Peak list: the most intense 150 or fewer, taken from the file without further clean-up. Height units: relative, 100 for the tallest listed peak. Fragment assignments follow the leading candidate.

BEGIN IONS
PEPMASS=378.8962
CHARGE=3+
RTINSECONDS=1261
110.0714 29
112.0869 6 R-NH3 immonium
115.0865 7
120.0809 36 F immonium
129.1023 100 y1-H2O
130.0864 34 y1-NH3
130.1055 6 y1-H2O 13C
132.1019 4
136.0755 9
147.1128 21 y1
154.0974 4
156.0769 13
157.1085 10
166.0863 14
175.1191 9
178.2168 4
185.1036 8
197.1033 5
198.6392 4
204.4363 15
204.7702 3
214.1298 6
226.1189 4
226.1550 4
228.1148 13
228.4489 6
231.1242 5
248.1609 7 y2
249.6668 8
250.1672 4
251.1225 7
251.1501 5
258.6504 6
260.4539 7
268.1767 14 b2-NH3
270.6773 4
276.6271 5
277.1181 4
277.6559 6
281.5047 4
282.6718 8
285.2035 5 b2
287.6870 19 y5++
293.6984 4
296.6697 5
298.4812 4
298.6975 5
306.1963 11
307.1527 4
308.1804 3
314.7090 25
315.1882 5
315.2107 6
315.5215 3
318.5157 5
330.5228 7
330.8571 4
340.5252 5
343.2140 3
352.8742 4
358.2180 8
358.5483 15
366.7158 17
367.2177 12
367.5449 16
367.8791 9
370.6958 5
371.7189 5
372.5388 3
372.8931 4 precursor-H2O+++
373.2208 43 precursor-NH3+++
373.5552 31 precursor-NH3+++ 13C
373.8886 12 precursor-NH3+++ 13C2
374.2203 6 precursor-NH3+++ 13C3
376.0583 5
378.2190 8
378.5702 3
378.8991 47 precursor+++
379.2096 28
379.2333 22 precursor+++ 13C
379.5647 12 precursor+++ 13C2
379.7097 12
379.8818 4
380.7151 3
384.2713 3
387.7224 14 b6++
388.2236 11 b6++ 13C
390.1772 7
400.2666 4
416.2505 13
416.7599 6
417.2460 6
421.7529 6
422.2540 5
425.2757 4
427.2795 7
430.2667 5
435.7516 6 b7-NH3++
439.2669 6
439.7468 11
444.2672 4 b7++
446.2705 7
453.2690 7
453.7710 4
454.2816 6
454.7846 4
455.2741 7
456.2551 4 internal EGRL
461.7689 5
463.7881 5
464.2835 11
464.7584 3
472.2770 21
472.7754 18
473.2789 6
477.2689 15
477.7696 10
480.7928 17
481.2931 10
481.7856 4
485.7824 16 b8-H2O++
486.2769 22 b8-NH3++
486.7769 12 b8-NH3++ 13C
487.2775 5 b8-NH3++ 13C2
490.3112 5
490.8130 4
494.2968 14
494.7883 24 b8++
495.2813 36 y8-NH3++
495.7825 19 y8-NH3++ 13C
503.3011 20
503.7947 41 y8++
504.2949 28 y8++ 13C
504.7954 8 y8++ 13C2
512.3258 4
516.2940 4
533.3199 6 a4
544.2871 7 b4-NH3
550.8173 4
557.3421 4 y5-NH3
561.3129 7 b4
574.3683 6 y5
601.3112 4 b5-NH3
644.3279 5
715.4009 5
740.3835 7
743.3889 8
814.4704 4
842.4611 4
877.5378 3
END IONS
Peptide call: KRFEGRLTK
Reliability: high, 99%
Competing matches: nothing close
Chemical formula: C50H87N17O13
Calculated monoisotopic mass: 1133.6669 Da
Mass error: -0.1 ppm
Explained intensity: 46%
Bonds covered: 6 of 8
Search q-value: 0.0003
Protein: FACT complex subunit SSRP1 (SSRP1, Q08945)
Residues: 296-304
Protein's organism: Homo sapiens
Order taken from the database: F3-E4, G5-R6

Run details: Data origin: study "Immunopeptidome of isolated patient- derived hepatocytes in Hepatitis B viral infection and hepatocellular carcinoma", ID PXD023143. Source species: Homo sapiens. Experimental condition: extract: HLA-I bound peptides (immunoprecipitation). The peptides under study were measured in the absence of a protease digestion step. Note that the data were acquired on Orbitrap Fusion Lumos with HCD fragmentation.